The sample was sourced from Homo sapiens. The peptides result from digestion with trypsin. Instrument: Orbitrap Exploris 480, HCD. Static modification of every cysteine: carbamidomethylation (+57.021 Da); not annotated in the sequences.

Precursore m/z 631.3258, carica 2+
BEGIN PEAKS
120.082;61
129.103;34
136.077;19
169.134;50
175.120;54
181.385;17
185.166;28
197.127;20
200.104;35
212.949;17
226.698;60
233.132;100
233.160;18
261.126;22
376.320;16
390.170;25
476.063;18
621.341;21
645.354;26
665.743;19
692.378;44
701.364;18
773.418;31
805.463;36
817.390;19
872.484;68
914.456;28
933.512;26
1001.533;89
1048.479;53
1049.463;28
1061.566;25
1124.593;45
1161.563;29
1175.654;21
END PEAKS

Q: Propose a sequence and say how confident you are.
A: M(+15.99)IEVQDELLR
Posterior probability: 99%

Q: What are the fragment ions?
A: [(175.120, "y1+"), (197.127, "b2-CH4SO+"), (233.132, "a2+"), (261.126, "b2+"), (390.170, "b3+"), (645.354, "y5+"), (773.418, "y6+"), (872.484, "y7+"), (1001.533, "y8+")]